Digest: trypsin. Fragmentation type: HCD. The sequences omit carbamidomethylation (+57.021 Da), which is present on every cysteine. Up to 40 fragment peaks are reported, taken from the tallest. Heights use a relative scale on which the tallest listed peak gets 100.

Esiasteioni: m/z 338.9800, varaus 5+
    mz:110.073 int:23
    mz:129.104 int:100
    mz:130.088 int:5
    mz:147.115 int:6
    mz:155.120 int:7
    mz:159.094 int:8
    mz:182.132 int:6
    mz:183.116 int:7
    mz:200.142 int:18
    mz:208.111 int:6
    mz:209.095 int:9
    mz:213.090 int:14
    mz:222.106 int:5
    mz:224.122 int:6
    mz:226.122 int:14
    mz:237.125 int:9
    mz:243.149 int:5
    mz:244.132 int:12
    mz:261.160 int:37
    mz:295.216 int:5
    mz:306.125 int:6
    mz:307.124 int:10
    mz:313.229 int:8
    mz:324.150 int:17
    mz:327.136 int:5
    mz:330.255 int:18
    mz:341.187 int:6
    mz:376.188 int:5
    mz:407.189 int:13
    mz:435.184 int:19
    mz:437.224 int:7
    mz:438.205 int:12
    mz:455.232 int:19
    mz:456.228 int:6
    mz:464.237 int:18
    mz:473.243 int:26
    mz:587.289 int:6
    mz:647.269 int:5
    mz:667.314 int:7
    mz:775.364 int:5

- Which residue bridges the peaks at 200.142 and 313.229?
  The step is 113.087; leucine or isoleucine (L/I) has residue mass 113.084 and matches it.

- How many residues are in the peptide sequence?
  It contains 14 residues.

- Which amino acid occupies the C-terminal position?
  Lysine (K)

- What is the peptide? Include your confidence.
  1) KALQWHPDKNPDNK: 0.90

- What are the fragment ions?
  129.104 -> y1-H2O, 261.160 -> y2, 473.243 -> y4, 110.073 -> immonium H, 455.232 -> y4-H2O, 200.142 -> b2, 464.237 -> y8^2+, 324.150 -> int WH, 213.090 -> int PD, 244.132 -> y2-NH3, 237.125 -> y4^2+, 159.094 -> immonium W, 313.229 -> b3, 183.116 -> b2-NH3, 667.314 -> int PDKNPD, 341.187 -> int PDK, 147.115 -> y1, 587.289 -> y5, 182.132 -> b2-H2O, 327.136 -> int NPD, 243.149 -> y2-H2O, 376.188 -> y3, 130.088 -> y1-NH3, 295.216 -> b3-H2O

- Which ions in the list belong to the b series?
  b2 and b3.